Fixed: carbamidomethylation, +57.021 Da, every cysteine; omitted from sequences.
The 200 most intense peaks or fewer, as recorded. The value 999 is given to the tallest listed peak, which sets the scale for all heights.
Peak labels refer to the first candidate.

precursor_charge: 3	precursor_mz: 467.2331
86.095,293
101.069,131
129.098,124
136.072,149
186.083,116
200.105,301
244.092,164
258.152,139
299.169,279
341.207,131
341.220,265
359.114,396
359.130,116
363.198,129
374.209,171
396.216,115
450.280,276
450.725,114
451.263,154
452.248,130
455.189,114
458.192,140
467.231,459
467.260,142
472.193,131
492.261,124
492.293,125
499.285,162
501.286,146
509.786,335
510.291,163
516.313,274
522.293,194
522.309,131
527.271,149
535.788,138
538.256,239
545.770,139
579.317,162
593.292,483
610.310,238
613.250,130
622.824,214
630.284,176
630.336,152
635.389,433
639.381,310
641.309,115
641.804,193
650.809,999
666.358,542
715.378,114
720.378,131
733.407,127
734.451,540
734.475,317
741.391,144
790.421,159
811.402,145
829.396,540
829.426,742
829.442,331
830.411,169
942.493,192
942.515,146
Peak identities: 450.280 y3 | 579.317 y4 | 666.358 y5 | 829.426 y6 | 942.493 y7 | 535.788 y8 2+ | 593.292 y9 2+ | 650.809 y10 2+ | 458.192 b4 | 811.402 y6-H2O | 527.271 y8-NH3 2+ | 641.804 y10-H2O 2+ | 467.231 parent 3+ | 86.095 immonium L/I
Best hit: VDDQIYSEFRK (0.99)
Monoisotopic mass: 1398.6779 Da
Precursor mass error: -0.3 ppm
Bond coverage: 8 of 10
Protein match: Protein PBDC1 (PBDC1, Q9BVG4)
Location: 67-77
Taxon: Homo sapiens
Measured neutral mass: 1398.677 Da
Order taken from the database: F9-K11

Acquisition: The sample analysed here came from Homo sapiens. Sample conditions: strain: 201B7 induced pluripotent stem cell line (passage 32); material: cell lysate tryptic digest. Digestion: trypsin. Which instrument? TripleTOF 5600.